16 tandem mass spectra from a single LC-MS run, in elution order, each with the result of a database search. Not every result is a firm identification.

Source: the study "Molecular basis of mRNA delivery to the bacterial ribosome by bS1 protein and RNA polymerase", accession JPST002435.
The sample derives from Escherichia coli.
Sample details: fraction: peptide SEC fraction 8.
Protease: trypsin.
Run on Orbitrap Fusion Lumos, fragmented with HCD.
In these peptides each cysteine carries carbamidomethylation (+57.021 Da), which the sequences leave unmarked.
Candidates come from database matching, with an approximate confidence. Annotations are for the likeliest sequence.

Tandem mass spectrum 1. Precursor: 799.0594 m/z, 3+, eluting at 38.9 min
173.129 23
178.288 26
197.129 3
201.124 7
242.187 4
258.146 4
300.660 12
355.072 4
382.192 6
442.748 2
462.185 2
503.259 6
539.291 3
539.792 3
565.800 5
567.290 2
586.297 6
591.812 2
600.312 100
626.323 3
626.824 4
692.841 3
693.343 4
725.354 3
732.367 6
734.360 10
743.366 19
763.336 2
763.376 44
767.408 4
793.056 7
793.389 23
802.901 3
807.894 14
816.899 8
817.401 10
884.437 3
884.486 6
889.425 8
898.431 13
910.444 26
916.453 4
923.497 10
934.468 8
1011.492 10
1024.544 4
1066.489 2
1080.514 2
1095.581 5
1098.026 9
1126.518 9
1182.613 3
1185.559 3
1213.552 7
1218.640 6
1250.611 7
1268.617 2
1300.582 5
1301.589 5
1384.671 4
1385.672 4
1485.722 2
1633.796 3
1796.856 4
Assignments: {"503.259": "y4", "600.312": "y5", "300.660": "y5++", "763.376": "y6", "382.192": "y6++", "910.444": "y7", "1011.492": "y8", "1126.518": "y9", "1213.552": "y10", "1300.582": "y11", "1098.026": "y21++", "201.124": "b2", "258.146": "b3", "767.408": "b8", "923.497": "b10", "1024.544": "b11", "1095.581": "b12", "1182.613": "b13", "591.812": "b13++", "1384.671": "b15", "692.841": "b15++", "1485.722": "b16", "743.366": "b16++", "816.899": "b17++", "898.431": "b18++", "539.291": "b12-H2O++", "626.323": "b14-H2O++", "734.360": "b16-H2O++", "807.894": "b17-H2O++", "889.425": "b18-H2O++", "173.129": "a2", "793.056": "precursor-H2O+++", "793.389": "precursor-NH3+++", "539.792": "b12-H2O++ isotope", "626.824": "b14-H2O++ isotope", "693.343": "b15++ isotope", "817.401": "b17++ isotope", "1301.589": "y11 isotope", "1385.672": "b15 isotope"}
Top hit: SIGATTHVGVTASSDTFYPGQE(me)R
Est. probability: 85%
Not ruled out: anything else, probability 15%

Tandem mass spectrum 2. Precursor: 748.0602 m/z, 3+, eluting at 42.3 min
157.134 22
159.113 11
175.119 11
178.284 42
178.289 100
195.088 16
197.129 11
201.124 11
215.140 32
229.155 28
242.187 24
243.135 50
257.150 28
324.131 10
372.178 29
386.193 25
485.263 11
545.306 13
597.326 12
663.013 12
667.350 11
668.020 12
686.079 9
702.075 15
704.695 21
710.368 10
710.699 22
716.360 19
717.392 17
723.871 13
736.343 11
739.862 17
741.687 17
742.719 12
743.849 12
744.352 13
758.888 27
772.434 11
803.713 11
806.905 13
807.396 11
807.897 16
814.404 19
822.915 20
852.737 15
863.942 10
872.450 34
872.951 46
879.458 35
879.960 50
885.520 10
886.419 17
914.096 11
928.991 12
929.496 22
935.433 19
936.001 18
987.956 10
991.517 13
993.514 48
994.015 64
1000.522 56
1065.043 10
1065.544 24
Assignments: {"175.119": "y1", "772.434": "y6", "885.520": "y7", "597.326": "y10++", "758.888": "y13++", "822.915": "y14++", "879.458": "y15++", "936.001": "y16++", "1000.522": "y17++", "667.350": "y17+++", "1065.043": "y18++", "710.368": "y18+++", "243.135": "b2", "372.178": "b3", "485.263": "b4", "814.404": "y14-NH3++", "991.517": "y17-H2O++", "215.140": "a2", "324.131": "int. AHD", "710.699": "y18+++ isotope", "879.960": "y15++ isotope", "1065.544": "y18++ isotope"}
Top hit: LEEIIQAHDGHNLNVQLE(me)R
Est. probability: 40%
Not ruled out: anything else, probability 60%

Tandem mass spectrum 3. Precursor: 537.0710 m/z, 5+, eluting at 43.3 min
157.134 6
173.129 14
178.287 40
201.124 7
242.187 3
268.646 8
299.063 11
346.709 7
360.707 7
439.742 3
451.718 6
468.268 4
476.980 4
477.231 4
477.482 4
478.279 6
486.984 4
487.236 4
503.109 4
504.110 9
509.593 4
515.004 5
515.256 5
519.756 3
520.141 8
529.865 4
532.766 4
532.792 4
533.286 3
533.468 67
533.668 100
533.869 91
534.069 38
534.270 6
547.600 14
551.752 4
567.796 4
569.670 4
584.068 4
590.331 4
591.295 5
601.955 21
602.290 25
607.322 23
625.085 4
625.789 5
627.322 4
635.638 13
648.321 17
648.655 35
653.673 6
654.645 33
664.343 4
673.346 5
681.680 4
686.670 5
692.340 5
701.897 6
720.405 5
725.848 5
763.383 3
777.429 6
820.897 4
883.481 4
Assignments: {"268.646": "y4++", "673.346": "y5", "883.481": "y7", "567.796": "y9++", "763.383": "y12++", "820.897": "y13++", "547.600": "y13+++", "601.955": "y14+++", "635.638": "y15+++", "654.645": "y16+++", "692.340": "y17+++", "478.279": "b5", "607.322": "b6", "720.405": "b7", "360.707": "b7++", "777.429": "b8", "439.742": "b9++", "533.468": "precursor-H2O^5", "533.668": "precursor-NH3^5", "533.869": "precursor-NH3^5 isotope", "534.069": "precursor-NH3^5 2nd isotope", "534.270": "precursor-NH3^5 3rd isotope", "602.290": "y14+++ isotope"}
Top hit: LGHAVELGTYDEVYHNPLHPYTR
Est. probability: 99%

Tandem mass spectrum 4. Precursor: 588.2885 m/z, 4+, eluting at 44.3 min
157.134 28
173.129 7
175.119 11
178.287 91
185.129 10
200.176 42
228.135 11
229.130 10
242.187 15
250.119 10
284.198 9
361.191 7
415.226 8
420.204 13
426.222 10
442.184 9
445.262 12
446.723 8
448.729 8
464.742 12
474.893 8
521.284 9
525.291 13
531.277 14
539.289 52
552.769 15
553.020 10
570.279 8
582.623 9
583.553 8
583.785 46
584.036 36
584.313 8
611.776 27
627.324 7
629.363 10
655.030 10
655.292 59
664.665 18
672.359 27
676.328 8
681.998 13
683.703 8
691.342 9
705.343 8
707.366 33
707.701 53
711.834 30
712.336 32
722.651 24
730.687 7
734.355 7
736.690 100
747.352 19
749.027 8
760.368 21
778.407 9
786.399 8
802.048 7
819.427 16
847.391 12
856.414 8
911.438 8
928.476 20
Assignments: none
Top hit: none found

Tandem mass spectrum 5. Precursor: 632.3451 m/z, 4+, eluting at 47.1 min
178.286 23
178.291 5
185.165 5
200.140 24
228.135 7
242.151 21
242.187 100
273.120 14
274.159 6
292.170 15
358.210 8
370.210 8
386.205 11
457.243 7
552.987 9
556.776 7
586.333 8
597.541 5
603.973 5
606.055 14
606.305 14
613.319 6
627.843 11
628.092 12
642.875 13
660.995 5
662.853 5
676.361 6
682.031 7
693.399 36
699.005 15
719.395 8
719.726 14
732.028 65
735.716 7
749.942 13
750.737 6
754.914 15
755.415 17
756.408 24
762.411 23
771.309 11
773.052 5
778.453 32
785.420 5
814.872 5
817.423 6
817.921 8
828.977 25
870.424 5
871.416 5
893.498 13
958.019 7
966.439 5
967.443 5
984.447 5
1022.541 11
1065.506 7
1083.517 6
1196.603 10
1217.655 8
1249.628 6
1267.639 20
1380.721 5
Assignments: {"586.333": "y9++", "642.875": "y10++", "693.399": "y11++", "749.942": "y12++", "778.453": "y13++", "828.977": "y14++", "552.987": "y14+++", "893.498": "y15++", "958.019": "y16++", "1022.541": "y17++", "682.031": "y17+++", "719.726": "y18+++", "762.411": "y19+++", "242.151": "b2", "370.210": "b3", "870.424": "b7", "627.843": "precursor-H2O++++", "628.092": "precursor-NH3++++"}
Top hit: LQQIEEETGLTIE(me)QVKDINRR
Est. probability: 40%
Not ruled out: LQQIEEETGLTIEQVKDINR(me)R, probability 20%; LQQIEEETGLTIEQVKD(me)INRR, probability 20%; LQQIEEETGLTIEQVK(me)DINRR, probability 5%; anything else, probability 15%
Positional isomers that this scan does not fully resolve.

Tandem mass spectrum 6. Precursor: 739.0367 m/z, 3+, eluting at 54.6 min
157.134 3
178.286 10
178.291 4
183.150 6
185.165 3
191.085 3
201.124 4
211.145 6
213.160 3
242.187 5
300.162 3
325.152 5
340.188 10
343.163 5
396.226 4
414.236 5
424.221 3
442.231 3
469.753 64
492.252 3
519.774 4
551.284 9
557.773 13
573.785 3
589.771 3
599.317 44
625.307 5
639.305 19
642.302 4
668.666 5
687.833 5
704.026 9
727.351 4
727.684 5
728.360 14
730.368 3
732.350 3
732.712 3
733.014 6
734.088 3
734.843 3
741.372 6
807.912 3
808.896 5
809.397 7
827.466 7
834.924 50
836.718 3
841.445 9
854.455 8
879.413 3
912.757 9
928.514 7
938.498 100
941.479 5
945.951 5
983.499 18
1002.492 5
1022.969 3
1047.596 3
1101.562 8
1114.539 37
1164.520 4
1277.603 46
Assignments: none
Top hit: no peptide assigned

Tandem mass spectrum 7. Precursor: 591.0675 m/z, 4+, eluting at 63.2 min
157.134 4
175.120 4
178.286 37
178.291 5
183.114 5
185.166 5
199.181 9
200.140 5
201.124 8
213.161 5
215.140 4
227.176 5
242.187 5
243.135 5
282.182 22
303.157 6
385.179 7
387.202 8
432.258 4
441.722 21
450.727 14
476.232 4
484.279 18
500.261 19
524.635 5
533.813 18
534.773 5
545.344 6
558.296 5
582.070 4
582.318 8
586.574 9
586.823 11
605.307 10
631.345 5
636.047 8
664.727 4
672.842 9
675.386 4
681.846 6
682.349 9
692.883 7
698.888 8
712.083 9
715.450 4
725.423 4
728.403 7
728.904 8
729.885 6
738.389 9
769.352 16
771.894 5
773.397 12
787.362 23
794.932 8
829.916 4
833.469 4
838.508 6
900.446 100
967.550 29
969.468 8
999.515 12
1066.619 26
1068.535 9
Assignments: {"175.120": "y1", "605.307": "y5", "303.157": "y5++", "773.397": "y7", "387.202": "y7++", "681.846": "b12++", "738.389": "b13++", "794.932": "b14++", "672.842": "b12-H2O++", "682.349": "b12++ isotope"}
Top hit: FIGHE(me)QHVALDTLLPAPEFGR
Est. probability: 25%
Not ruled out: FIGHEQHVALD(me)TLLPAPEFGR, probability 10%; anything else, probability 65%
Positional isomers that this scan does not fully resolve.

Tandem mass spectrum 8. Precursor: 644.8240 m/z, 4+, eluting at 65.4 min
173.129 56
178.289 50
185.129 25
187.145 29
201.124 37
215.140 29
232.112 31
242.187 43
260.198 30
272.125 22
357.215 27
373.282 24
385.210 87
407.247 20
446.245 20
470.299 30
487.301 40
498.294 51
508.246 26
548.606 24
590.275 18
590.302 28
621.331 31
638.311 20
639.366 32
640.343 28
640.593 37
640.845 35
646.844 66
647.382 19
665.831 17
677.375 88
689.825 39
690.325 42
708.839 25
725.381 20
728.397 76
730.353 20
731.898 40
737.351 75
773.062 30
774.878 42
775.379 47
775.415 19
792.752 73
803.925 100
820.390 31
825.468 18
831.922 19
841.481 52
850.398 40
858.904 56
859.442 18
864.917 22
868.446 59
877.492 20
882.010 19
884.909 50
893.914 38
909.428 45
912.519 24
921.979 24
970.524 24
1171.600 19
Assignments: {"487.301": "y4", "677.375": "y5", "877.492": "y7", "708.839": "b14++", "737.351": "b15++", "850.398": "b17++", "893.914": "b18++", "884.909": "b18-H2O++"}
Top hit: DAGWHITVHAGEAAGPESIW(kyn)QAIR
Est. probability: 40%
Not ruled out: anything else, probability 60%

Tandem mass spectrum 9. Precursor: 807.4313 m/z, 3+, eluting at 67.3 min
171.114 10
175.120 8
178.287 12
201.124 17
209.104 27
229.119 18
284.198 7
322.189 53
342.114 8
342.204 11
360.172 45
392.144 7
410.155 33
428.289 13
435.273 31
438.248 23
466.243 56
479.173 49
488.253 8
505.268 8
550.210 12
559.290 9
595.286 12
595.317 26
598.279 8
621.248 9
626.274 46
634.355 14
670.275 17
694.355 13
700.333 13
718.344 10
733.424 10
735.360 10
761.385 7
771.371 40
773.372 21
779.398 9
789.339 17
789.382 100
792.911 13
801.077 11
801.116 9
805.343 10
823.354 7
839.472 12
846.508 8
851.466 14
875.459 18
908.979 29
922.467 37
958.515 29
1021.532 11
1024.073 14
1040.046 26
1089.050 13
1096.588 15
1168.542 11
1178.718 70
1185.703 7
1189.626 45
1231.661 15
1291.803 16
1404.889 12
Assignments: {"175.120": "y1", "922.467": "y7", "1021.532": "y8", "1189.626": "y10", "595.317": "y10++", "851.466": "y15++", "908.979": "y16++", "958.515": "y17++", "1040.046": "y18++", "1096.588": "y19++", "229.119": "b2", "342.204": "b3", "505.268": "b4", "1231.661": "b11", "201.124": "a2"}
Top hit: EVIYVDSPSKLPAVNN(deam)IYELR
Est. probability: 45%
Not ruled out: EVIYVDSPSKLPAVN(deam)NIYELR, probability 40%; anything else, probability 15%
Positional isomers that this scan does not fully resolve.

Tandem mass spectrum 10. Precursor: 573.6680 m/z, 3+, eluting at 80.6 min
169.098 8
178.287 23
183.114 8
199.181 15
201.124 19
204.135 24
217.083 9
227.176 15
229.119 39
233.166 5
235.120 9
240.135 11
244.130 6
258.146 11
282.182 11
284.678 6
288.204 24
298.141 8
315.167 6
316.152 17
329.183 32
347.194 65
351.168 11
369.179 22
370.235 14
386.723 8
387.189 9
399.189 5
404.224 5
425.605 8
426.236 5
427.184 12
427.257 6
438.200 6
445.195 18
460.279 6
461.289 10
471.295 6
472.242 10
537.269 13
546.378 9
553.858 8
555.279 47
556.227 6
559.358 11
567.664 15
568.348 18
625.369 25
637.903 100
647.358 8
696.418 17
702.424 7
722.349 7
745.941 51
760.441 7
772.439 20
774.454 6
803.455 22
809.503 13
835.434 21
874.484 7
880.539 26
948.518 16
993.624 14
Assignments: {"559.358": "y5", "696.418": "y6", "809.503": "y7", "880.539": "y8", "993.624": "y9", "553.858": "y10++", "637.903": "y12++", "702.424": "y13++", "745.941": "y14++", "803.455": "y15++", "229.119": "b2", "316.152": "b3", "445.195": "b4", "298.141": "b3-H2O", "427.184": "b4-H2O", "201.124": "a2", "567.664": "precursor-H2O+++", "282.182": "int. PAL"}
Top hit: LDSEPALIALHSLLGR(me)
Est. probability: 85%
Not ruled out: anything else, probability 15%

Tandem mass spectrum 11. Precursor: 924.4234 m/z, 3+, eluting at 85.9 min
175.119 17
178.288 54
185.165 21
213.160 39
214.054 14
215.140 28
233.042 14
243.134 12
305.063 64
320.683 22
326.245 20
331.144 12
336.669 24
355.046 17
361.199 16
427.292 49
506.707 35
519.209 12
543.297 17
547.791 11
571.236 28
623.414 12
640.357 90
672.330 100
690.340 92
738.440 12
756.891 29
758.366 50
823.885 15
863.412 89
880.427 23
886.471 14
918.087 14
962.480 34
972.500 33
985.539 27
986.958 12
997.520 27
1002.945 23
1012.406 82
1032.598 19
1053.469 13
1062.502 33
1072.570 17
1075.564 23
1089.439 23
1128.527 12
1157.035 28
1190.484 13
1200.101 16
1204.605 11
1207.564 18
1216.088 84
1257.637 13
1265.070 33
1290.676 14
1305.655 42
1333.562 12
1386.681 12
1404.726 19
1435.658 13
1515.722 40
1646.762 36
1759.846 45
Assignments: {"175.119": "y1", "985.539": "y7", "1072.570": "y8", "1128.527": "y18++", "1157.035": "y19++", "1207.564": "y20++", "1265.070": "y21++", "243.134": "b2", "215.140": "a2"}
Top hit: LEDTGMGEQM(ox)Q(deam)EYAVSQVLHWFR
Est. probability: 30%
Not ruled out: LEDTGMGEQ(deam)M(ox)QEYAVSQVLHWFR, probability 25%; LEDTGM(ox)GEQ(deam)MQEYAVSQVLHWFR, probability 15%; anything else, probability 30%
Positional isomers that this scan does not fully resolve.

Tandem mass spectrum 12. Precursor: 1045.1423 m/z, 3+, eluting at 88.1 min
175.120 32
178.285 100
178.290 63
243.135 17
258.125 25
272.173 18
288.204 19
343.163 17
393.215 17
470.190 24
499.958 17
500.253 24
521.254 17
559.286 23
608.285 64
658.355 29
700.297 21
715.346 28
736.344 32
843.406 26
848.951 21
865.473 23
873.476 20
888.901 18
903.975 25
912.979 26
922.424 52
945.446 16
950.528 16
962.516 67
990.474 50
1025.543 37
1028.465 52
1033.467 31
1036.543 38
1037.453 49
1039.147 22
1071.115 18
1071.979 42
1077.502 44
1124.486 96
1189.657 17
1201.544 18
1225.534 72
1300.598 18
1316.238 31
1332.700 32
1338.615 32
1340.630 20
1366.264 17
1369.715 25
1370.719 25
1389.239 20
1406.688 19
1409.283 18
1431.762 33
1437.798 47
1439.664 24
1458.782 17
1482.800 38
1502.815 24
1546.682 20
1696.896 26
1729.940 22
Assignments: {"175.120": "y1", "521.254": "y4", "608.285": "y5", "736.344": "y6", "922.424": "y7", "1037.453": "y8", "1124.486": "y9", "1225.534": "y10", "1338.615": "y11", "1439.664": "y12", "1028.465": "y17++", "1071.979": "y18++", "258.125": "b2", "500.253": "b4", "715.346": "b6", "843.406": "b7", "990.474": "b8", "1077.502": "b9", "1546.682": "b13", "243.135": "int. LE", "470.190": "int. PQED"}
Top hit: AWLESQQFSPQEDFTLTSDWQSNMTR with an M+1 precursor
Est. probability: 99%

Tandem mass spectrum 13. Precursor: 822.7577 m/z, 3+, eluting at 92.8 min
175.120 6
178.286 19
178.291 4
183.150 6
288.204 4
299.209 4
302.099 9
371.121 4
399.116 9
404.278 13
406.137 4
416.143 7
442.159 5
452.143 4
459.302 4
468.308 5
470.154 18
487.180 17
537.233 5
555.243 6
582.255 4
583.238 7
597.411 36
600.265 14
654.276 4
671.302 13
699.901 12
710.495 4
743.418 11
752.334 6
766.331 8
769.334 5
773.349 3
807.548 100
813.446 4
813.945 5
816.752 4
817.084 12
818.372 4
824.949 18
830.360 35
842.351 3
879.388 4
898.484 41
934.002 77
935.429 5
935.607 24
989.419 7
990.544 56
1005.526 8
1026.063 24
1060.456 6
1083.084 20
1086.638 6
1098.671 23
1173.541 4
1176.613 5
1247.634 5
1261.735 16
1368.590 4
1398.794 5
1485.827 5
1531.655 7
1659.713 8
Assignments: {"175.120": "y1", "288.204": "y2", "597.411": "y5", "299.209": "y5++", "710.495": "y6", "807.548": "y7", "404.278": "y7++", "935.607": "y8", "468.308": "y8++", "1098.671": "y9", "1261.735": "y10", "1398.794": "y11", "699.901": "y11++", "1485.827": "y12", "743.418": "y12++", "824.949": "y13++", "898.484": "y14++", "934.002": "y15++", "990.544": "y16++", "1026.063": "y17++", "1083.084": "y18++", "302.099": "b3", "416.143": "b4", "487.180": "b5", "600.265": "b6", "671.302": "b7", "818.372": "b8", "1368.590": "b12", "1531.655": "b13", "766.331": "b13++", "1659.713": "b14", "830.360": "b14++", "935.429": "b16++", "399.116": "b4-NH3", "470.154": "b5-NH3", "582.255": "b6-H2O", "583.238": "b6-NH3", "654.276": "b7-NH3", "816.752": "precursor-H2O+++", "817.084": "precursor-NH3+++"}
Top hit: N(deam)GENALAFYSHYYQPLPLVLR
Est. probability: 95%

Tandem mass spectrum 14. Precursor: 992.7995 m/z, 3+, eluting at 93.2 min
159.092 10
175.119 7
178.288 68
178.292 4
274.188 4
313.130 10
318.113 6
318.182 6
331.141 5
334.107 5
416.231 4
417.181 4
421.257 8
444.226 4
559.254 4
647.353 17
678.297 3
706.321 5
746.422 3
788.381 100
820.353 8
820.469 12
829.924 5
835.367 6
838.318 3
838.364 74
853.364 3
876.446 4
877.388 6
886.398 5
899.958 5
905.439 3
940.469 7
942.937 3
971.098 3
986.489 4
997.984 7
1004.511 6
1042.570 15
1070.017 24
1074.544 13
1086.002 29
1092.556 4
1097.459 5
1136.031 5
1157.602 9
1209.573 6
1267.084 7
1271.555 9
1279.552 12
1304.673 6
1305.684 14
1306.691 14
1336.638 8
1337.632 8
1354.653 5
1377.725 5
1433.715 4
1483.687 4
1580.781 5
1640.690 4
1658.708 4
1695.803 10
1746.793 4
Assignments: {"175.119": "y1", "274.188": "y2", "421.257": "y3", "746.422": "y6", "1092.556": "y9", "997.984": "y17++", "1209.573": "y20++", "1267.084": "y21++", "1074.544": "y9-H2O", "159.092": "immonium W"}
Top hit: QWQDM(ox)IYSGRHSQSYMQSLPDFVR with an M+1 precursor
Est. probability: 85%
Not ruled out: anything else, probability 15%

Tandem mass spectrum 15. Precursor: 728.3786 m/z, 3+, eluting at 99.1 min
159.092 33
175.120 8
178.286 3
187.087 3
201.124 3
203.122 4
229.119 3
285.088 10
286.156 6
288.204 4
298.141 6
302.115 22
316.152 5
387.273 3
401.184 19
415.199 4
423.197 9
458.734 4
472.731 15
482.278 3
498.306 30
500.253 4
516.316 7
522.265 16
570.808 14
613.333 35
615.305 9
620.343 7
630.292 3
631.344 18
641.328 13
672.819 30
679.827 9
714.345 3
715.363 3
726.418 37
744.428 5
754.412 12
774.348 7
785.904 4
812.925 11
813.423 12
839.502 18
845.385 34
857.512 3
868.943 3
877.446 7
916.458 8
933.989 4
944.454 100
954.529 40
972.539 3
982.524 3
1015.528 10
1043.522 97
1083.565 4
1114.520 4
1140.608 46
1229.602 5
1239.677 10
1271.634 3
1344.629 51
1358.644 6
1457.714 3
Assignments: {"175.120": "y1", "288.204": "y2", "387.273": "y3", "516.316": "y4", "613.333": "y5", "726.418": "y6", "839.502": "y7", "954.529": "y8", "1140.608": "y9", "570.808": "y9++", "1239.677": "y10", "620.343": "y10++", "774.348": "b6", "845.385": "b7", "423.197": "b7++", "944.454": "b8", "472.731": "b8++", "1043.522": "b9", "522.265": "b9++", "1229.602": "b10", "615.305": "b10++", "1344.629": "b11", "672.819": "b11++", "1457.714": "b12", "785.904": "b13++", "498.306": "y4-H2O", "203.122": "a2", "916.458": "a8", "1015.528": "a9", "201.124": "int. VE-CO", "229.119": "int. VE", "286.156": "int. VW", "302.115": "int. WD", "401.184": "int. VWD", "415.199": "int. WDI", "500.253": "int. VVWD", "159.092": "immonium W"}
Top hit: MVEREEAVVWDILD(-h2o)EVIR
Est. probability: 75%
Not ruled out: MVEREEAVVWDILDE(-h2o)VIR, probability 15%
Positional isomers that this scan does not fully resolve.

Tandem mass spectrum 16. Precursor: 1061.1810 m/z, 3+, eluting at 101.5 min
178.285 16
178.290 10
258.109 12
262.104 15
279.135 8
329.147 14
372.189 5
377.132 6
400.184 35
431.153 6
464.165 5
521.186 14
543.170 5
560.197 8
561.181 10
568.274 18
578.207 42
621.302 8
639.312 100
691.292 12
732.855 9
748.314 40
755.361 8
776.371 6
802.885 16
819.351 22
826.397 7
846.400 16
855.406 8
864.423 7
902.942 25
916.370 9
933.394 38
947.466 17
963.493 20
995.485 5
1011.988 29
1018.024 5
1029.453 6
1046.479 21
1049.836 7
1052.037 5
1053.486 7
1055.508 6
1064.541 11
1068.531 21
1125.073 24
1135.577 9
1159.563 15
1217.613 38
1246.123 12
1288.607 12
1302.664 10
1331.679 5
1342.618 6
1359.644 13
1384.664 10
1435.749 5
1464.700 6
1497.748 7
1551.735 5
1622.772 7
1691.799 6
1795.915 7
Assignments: {"262.104": "y2", "377.132": "y3", "464.165": "y4", "521.186": "y5", "578.207": "y6", "691.292": "y7", "748.314": "y8", "819.351": "y9", "933.394": "y10", "1046.479": "y11", "1159.563": "y12", "1288.607": "y13", "1359.644": "y14", "329.147": "b4", "400.184": "b5", "568.274": "b7", "639.312": "b8", "864.423": "b10", "963.493": "b11", "1064.541": "b12", "1135.577": "b13", "1464.700": "b16", "1551.735": "b17", "1622.772": "b18", "560.197": "y6-H2O", "561.181": "y6-NH3", "916.370": "y10-NH3", "1029.453": "y11-NH3", "1342.618": "y14-NH3", "621.302": "b8-H2O", "1691.799": "b19-H2O", "372.189": "a5", "1055.508": "precursor-NH3+++", "258.109": "int. AGE"}
Top hit: AAGEAPAAPQVTAE(me)DASASLAELLNAGLGGSDNE
Est. probability: 60%
Not ruled out: AAGEAPAAPQVTAED(me)ASASLAELLNAGLGGSDNE, probability 25%
Positional isomers that this scan does not fully resolve.